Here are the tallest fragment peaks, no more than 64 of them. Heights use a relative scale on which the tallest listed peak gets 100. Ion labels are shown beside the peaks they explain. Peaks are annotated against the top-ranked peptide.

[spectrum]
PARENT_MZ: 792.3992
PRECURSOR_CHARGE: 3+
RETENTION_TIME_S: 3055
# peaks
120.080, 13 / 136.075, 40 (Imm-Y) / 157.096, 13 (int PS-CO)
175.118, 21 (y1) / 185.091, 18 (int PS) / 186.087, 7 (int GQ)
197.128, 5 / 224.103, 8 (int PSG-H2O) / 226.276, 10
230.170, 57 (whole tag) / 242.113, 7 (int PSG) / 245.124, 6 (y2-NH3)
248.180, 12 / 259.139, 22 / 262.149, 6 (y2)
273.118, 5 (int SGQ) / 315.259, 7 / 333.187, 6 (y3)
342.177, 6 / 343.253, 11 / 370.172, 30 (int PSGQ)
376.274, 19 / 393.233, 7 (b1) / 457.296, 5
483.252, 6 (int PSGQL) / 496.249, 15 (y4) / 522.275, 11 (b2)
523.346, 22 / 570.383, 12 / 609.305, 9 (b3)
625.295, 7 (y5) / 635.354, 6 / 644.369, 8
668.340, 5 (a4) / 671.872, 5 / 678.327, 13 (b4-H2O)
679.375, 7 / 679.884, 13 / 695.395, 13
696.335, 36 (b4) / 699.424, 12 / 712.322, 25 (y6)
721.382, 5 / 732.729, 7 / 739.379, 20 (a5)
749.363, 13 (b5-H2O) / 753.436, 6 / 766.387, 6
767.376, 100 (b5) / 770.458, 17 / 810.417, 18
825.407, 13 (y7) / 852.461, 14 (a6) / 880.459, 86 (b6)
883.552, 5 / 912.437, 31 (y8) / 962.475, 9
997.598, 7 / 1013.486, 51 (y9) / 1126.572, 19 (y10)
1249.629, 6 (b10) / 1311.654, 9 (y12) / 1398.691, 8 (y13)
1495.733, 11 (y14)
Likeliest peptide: (tmt)-YESSALPSGQLTSLSEYASR
Match probability: 0.99
Modified residues: a TMT 6/10/11-plex tag on the N-terminus
Theoretical neutral mass: 2374.1855 Da
Explained intensity: 72%
Bond coverage: 18 of 19
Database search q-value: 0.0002
Source protein: Heat shock protein 75 kDa, mitochondrial (TRAP1, Q12931)
Residues: 470-489
Order taken from the database: G9-Q10

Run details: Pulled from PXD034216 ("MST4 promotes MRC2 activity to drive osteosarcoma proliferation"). The analysed material came from Homo sapiens. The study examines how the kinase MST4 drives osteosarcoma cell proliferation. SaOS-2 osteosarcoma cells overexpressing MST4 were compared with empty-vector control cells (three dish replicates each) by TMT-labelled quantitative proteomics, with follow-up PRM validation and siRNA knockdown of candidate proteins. Digestion enzyme: trypsin. Peptides were fragmented with HCD and the spectra were recorded on Orbitrap Fusion.